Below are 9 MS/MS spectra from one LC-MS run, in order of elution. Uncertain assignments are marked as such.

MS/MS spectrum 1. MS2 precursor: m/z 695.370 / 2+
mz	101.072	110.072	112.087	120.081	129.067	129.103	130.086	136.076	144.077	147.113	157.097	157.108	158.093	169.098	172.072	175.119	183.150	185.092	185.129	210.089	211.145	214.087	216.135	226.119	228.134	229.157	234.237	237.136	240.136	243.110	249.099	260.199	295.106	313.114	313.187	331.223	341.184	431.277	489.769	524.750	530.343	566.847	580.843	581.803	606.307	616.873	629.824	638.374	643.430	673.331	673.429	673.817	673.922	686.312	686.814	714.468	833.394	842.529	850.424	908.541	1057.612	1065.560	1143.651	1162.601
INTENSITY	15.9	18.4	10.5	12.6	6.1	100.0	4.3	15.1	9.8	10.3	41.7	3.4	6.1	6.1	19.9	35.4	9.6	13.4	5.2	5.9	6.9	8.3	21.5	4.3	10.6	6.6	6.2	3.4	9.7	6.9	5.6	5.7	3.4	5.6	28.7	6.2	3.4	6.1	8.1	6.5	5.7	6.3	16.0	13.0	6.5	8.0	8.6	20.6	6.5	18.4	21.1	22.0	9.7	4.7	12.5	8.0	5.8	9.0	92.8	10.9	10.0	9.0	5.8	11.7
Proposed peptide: [Carbamyl]-LAPSKPFTGC[Carbamidomethyl]IR
Reliability: 99%
Annotated peaks:
m/z 112.09: R-17 immonium
m/z 120.08: F immonium
m/z 129.10: a1
m/z 157.10: b1
m/z 157.11: y1-18
m/z 158.09: y1-17
m/z 169.10: internal-AP
m/z 175.12: y1
m/z 185.09: internal-PS
m/z 216.14: internal-SK
m/z 228.13: b2
m/z 313.19: internal-PSK
m/z 489.77: y8^2
m/z 581.80: y10^2
m/z 606.31: y5
m/z 833.39: y7-17
m/z 850.42: y7
m/z 1065.56: y9
m/z 1162.60: y10

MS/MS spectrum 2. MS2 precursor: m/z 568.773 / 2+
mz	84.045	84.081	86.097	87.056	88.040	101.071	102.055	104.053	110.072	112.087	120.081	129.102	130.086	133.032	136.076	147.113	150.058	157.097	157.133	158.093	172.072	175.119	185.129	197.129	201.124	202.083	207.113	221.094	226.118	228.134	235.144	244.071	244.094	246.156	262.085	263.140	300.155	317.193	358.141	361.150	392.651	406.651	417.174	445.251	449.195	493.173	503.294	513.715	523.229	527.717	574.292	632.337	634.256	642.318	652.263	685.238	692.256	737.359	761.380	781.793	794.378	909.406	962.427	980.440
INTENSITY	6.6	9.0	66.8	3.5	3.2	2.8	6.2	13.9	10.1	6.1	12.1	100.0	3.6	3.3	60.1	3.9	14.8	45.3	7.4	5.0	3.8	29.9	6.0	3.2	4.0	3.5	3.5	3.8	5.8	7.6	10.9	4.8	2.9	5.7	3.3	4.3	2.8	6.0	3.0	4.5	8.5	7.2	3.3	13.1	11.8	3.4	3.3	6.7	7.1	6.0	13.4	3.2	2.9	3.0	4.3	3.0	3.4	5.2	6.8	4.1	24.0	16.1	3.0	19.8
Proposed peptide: [Carbamyl]-IADGYEQAAR
Reliability: 99%
Annotated peaks:
m/z 84.05: E-18 immonium
m/z 86.10: L/I immonium
m/z 88.04: D immonium
m/z 101.07: Q immonium
m/z 102.06: E immonium
m/z 112.09: R-17 immonium
m/z 129.10: a1
m/z 136.08: Y immonium
m/z 157.10: b1
m/z 158.09: y1-17
m/z 175.12: y1
m/z 221.09: internal-GY
m/z 228.13: b2
m/z 244.09: internal-ADG
m/z 246.16: y2
m/z 317.19: y3
m/z 445.25: y4
m/z 574.29: y5
m/z 737.36: y6
m/z 794.38: y7
m/z 909.41: y8
m/z 962.43: b9
m/z 980.44: y9

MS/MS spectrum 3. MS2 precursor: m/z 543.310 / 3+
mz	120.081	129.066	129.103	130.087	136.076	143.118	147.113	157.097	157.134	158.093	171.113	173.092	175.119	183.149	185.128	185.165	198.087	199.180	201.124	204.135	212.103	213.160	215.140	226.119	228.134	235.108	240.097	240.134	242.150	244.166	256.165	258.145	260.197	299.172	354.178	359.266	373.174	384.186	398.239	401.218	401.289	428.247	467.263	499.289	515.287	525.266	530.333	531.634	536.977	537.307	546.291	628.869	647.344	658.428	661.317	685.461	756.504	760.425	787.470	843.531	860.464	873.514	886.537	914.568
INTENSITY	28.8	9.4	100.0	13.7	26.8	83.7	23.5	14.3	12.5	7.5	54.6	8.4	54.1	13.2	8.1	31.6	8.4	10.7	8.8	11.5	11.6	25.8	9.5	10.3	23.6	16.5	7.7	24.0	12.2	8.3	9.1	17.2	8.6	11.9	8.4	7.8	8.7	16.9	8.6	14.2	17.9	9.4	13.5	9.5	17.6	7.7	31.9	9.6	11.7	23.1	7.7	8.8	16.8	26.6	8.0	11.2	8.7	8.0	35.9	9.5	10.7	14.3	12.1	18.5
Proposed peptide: QNKLEQVEKELLR with an M+1 precursor
Reliability: 80%
Annotated peaks:
m/z 158.09: y1-17
m/z 175.12: y1
m/z 354.18: b3-17
m/z 401.29: y3
m/z 467.26: b4-17
m/z 499.29: y8-17^2
m/z 530.33: y4
m/z 536.98: p-18^3
m/z 537.31: p-17^3
m/z 628.87: y10^2
m/z 658.43: y5
m/z 787.47: y6
m/z 886.54: y7

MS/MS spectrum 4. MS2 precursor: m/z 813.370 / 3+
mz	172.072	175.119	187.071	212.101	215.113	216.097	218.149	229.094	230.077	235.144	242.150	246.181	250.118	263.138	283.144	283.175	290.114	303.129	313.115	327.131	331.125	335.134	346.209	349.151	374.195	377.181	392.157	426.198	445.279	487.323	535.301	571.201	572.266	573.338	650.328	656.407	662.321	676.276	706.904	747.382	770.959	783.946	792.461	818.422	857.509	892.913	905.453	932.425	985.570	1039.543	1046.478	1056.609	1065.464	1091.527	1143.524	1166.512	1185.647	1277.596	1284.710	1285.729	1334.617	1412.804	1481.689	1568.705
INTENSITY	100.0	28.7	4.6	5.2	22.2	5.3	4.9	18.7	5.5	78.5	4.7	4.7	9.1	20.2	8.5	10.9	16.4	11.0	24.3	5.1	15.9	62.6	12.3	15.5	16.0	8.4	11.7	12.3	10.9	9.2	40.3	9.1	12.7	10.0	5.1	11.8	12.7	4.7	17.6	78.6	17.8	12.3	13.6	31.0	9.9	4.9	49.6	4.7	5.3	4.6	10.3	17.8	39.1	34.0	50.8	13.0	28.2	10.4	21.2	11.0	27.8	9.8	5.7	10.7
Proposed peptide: YVNNYTNSFGGEWSAPDTMKR with an M+1 precursor
Reliability: 90%
Annotated peaks:
m/z 175.12: y1
m/z 235.14: a2
m/z 263.14: b2
m/z 303.13: internal-TNS
m/z 349.15: internal-NSF
m/z 374.20: y6^2
m/z 377.18: b3
m/z 392.16: internal-NNY
m/z 535.30: y4
m/z 650.33: y5
m/z 747.38: y6
m/z 818.42: y7
m/z 905.45: y8
m/z 1091.53: y9
m/z 1277.60: y11
m/z 1334.62: y12
m/z 1481.69: y13
m/z 1568.71: y14

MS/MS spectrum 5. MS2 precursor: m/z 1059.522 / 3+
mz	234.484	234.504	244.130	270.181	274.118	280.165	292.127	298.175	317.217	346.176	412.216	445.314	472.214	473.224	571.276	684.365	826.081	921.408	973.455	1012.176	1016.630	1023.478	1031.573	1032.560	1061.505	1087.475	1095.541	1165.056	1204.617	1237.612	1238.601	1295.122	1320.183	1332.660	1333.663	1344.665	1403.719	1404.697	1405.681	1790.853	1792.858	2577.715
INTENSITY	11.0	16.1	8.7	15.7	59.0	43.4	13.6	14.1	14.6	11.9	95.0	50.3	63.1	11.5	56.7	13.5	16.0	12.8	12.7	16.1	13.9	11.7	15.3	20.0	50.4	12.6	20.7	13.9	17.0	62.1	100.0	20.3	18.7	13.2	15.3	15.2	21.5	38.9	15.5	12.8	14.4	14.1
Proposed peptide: [Carbamyl]-TFPTVNPSTGEVIC[Carbamidomethyl]QVAEGDKEDVDKAVK
Reliability: 90%
Annotated peaks:
m/z 274.12: b2-18
m/z 280.17: internal-PTV-18
m/z 292.13: b2
m/z 298.18: internal-PTV
m/z 317.22: y3
m/z 346.18: internal-FPT
m/z 412.22: internal-PTVN
m/z 445.31: y4
m/z 472.21: b4-18
m/z 1031.57: y9
m/z 1237.61: y23^2
m/z 1332.66: y12
m/z 1333.66: y12+i
m/z 1403.72: y13
m/z 1790.85: y16

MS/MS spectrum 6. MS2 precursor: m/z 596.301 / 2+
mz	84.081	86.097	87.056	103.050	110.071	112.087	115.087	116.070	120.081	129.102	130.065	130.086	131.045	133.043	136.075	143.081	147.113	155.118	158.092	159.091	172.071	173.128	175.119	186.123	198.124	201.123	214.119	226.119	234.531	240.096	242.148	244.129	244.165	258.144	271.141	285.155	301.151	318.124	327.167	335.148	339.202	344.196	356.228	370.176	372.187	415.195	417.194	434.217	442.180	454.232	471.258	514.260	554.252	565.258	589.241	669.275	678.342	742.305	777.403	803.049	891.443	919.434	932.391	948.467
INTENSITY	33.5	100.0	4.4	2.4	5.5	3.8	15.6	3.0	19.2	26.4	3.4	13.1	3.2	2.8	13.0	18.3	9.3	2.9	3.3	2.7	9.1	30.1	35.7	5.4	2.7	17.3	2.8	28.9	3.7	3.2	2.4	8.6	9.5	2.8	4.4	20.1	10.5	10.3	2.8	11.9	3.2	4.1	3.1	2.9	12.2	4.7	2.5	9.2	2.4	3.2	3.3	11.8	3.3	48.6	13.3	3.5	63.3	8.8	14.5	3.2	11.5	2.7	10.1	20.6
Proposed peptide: [Carbamyl]-SLGNVIMVC[Carbamidomethyl]R
Reliability: 99%
Annotated peaks:
m/z 86.10: L/I immonium
m/z 87.06: N immonium
m/z 103.05: a1
m/z 112.09: R-17 immonium
m/z 131.05: b1
m/z 133.04: C(cam) immonium
m/z 158.09: y1-17
m/z 172.07: internal-GN
m/z 175.12: y1
m/z 186.12: internal-NV-28
m/z 214.12: internal-NV
m/z 226.12: b2-18
m/z 244.13: b2
m/z 271.14: internal-GNV
m/z 285.16: internal-LGN
m/z 301.15: b3
m/z 318.12: y2-17
m/z 335.15: y2
m/z 415.20: b4
m/z 417.19: y3-17
m/z 434.22: y3
m/z 514.26: b5
m/z 565.26: y4
m/z 678.34: y5
m/z 777.40: y6
m/z 891.44: y7
m/z 948.47: y8

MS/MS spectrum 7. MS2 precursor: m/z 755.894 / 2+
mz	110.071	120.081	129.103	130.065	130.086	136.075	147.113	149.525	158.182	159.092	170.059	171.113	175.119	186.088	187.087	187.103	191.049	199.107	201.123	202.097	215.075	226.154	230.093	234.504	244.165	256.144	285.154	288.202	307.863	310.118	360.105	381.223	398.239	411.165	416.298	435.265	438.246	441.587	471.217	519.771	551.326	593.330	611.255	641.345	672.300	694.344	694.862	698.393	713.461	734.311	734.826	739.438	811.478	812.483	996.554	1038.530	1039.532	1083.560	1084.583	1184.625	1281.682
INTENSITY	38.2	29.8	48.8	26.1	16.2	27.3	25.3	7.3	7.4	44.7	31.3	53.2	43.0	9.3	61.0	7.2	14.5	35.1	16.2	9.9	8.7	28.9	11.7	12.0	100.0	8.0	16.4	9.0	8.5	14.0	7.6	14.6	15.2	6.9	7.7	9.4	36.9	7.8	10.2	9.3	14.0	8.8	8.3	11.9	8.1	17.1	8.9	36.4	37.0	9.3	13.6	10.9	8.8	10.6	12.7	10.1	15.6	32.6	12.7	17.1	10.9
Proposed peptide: [Carbamyl]-WPTSGQLFLGHPK
Reliability: 99%
Annotated peaks:
m/z 110.07: H immonium
m/z 120.08: F immonium
m/z 129.10: y1-18
m/z 130.09: y1-17
m/z 147.11: y1
m/z 159.09: W immonium
m/z 202.10: a1
m/z 226.15: y2-18
m/z 230.09: b1
m/z 244.17: y2
m/z 381.22: y3
m/z 438.25: y4
m/z 471.22: internal-PTSGQ
m/z 551.33: y5
m/z 641.35: y12^2
m/z 698.39: y6
m/z 811.48: y7
m/z 996.55: y9
m/z 1184.63: y11
m/z 1281.68: y12

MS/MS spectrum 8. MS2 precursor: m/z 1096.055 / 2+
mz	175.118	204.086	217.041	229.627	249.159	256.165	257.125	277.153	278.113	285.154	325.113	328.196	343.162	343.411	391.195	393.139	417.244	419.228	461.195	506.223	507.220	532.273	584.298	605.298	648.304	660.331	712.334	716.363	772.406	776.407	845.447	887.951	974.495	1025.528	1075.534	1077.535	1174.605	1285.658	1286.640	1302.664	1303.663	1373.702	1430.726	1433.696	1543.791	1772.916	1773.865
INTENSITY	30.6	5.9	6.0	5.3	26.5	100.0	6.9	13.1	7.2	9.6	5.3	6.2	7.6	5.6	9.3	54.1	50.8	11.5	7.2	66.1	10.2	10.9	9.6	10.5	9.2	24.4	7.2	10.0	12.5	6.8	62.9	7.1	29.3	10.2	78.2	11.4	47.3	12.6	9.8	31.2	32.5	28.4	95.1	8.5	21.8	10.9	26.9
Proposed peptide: [Carbamyl]-VLYNDLGAQVTEGKQDLER
Reliability: 99%
Annotated peaks:
m/z 175.12: y1
m/z 249.16: internal-LY-28
m/z 256.17: b2
m/z 257.13: internal-GAQ
m/z 277.15: internal-LY
m/z 278.11: internal-YN
m/z 343.16: internal-NDL
m/z 391.20: internal-LYN
m/z 393.14: internal-YND
m/z 417.24: y3
m/z 419.23: b3
m/z 506.22: internal-LYND
m/z 532.27: y4
m/z 648.30: b5
m/z 660.33: y5
m/z 772.41: y14^2
m/z 845.45: y7
m/z 974.50: y8
m/z 1075.53: y9
m/z 1174.61: y10
m/z 1302.66: y11
m/z 1303.66: y11+i
m/z 1373.70: y12
m/z 1430.73: y13
m/z 1543.79: y14

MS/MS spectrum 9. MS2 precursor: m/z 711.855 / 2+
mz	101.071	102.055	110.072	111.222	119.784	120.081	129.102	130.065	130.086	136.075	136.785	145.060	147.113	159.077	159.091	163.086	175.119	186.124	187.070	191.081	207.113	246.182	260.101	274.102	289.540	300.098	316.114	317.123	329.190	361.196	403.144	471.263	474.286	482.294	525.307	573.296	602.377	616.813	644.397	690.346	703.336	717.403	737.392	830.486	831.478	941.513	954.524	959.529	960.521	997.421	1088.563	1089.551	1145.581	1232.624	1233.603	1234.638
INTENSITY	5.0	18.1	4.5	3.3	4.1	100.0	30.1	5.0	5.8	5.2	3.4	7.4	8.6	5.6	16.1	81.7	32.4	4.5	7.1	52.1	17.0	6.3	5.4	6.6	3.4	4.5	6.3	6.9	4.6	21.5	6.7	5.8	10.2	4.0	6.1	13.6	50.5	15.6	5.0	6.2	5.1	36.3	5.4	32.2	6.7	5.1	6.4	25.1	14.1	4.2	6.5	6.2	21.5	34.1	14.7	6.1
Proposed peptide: [Carbamyl]-FSGEELDKLWR
Reliability: 99%
Annotated peaks:
m/z 102.06: E immonium
m/z 120.08: F immonium
m/z 145.06: internal-SG
m/z 159.08: internal-GE-28
m/z 159.09: W immonium
m/z 163.09: a1
m/z 175.12: y1
m/z 187.07: internal-GE
m/z 191.08: b1
m/z 260.10: b2-18
m/z 274.10: internal-SGE
m/z 316.11: internal-GEE
m/z 317.12: b3-18
m/z 361.20: y2
m/z 403.14: internal-SGEE
m/z 471.26: y7-18^2
m/z 474.29: y3
m/z 573.30: y9^2
m/z 602.38: y4
m/z 616.81: y10^2
m/z 703.34: p-17^2
m/z 717.40: y5
m/z 830.49: y6
m/z 941.51: y7-18
m/z 959.53: y7
m/z 1088.56: y8
m/z 1145.58: y9
m/z 1232.62: y10

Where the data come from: Material from Homo sapiens was analysed. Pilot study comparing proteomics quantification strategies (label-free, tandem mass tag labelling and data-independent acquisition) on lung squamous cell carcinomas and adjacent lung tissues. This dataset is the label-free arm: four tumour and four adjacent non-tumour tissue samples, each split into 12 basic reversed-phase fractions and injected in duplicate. Recorded for this sample: material: lung tissue; clinical group: lung squamous cell carcinoma tumor; method: label-free LC-MS/MS, Q Exactive, basic reversed-phase fractionation; fraction: bRPLC fraction 12. Proteolytic enzyme: trypsin. Note that fragmentation was by HCD.